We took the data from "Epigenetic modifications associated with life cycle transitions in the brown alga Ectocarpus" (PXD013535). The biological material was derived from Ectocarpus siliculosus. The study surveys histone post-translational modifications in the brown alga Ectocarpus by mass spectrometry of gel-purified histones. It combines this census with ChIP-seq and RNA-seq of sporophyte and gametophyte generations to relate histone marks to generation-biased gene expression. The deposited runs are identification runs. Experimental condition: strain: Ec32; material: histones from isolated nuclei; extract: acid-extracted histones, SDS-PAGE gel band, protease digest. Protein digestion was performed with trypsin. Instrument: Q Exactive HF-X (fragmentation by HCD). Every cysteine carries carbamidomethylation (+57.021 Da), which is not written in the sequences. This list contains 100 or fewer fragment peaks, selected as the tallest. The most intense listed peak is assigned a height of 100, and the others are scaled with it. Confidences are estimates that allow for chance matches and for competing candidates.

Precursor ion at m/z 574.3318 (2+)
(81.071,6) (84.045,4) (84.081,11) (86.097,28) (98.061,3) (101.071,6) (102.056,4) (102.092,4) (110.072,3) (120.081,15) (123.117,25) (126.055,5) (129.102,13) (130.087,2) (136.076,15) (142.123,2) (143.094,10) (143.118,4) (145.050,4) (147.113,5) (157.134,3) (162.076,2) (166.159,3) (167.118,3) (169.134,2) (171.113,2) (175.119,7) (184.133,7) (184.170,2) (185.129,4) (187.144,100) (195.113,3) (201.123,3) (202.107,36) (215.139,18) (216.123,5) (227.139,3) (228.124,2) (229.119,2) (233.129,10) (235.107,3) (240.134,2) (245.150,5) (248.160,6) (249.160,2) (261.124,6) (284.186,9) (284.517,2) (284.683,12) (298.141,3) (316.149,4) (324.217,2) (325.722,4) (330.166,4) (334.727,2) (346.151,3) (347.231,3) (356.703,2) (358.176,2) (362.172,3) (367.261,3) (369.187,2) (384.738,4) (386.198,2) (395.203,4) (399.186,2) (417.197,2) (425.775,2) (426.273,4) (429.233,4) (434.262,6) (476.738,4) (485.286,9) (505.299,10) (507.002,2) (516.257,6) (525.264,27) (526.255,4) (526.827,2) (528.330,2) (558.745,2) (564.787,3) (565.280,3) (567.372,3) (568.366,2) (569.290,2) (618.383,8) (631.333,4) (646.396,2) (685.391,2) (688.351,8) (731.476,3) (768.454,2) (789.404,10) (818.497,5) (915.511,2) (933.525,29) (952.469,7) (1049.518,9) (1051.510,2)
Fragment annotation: immonium K-NH3 = 84.081, immonium L/I = 86.097, y1-H2O = 129.102, y1-NH3 = 130.087, y1 = 147.113, a2 = 187.144, b2 = 215.139, y2 = 248.160, internal-IDS-H2O = 298.141, internal-IDS = 316.149, b3 = 330.166, y3 = 347.231, b4-H2O = 399.186, b4 = 417.197, internal-IDSL = 429.233, y4 = 434.262, y5 = 505.299, y6 = 618.383, y8 = 818.497, y9-H2O = 915.511, y9 = 933.525
Interpretation: TIDSLIASVTK 0.99
Mods: none
Formula: C50H90N12O18
Monoisotopic mass: 1146.6496 Da
Precursor mass error: -0.5 ppm
Intensity explained: 39%
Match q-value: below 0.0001